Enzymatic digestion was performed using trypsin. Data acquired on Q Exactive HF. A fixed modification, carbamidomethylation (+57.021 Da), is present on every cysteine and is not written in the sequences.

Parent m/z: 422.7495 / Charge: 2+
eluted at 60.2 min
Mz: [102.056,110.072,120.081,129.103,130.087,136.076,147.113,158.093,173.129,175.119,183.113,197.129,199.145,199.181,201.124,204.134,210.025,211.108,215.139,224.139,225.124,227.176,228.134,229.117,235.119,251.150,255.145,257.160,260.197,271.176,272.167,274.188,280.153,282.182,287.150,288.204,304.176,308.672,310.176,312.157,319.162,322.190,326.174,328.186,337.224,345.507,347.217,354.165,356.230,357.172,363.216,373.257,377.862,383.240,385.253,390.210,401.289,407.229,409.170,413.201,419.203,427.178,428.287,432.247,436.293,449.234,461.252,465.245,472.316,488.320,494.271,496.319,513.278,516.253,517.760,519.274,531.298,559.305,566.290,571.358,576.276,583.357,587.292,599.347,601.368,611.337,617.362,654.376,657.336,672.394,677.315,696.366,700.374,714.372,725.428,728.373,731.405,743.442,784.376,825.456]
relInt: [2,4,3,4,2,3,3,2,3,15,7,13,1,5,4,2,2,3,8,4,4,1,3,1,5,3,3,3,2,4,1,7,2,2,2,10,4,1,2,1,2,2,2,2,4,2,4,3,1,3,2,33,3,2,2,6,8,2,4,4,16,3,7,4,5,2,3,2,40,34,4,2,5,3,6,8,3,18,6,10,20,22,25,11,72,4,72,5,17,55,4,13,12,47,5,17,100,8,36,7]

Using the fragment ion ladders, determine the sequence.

The precursor at m/z 422.7495 with charge 2+ has a neutral mass of 843.484 Da.

y series read C-terminus first; origin at water plus a proton (19.018):
y1 175.119: +156.101 = R
y2 288.204: +113.085 = L/I
y3 401.289: +113.085 = L/I
y4 488.320: +87.031 = S
y5 617.362: +129.042 = E
y6 731.405: +114.043 = N
From the end of the y ladder to the whole peptide (MH+): 113.09 = L/I

The peptide LNESLLR is the match, with a theoretical mass of 843.481 Da. Note that the steps do not separate L from I.

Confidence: high, 99%
Ion assignments: 102.056 immonium E | 158.093 y1-NH3 | 175.119 y1 | 211.108 b2-NH3 | 228.134 b2 | 271.176 y2-NH3 | 288.204 y2 | 401.289 y3 | 427.178 b4-NH3 | 488.320 y4 | 599.347 y5-H2O | 617.362 y5 | 714.372 y6-NH3 | 731.405 y6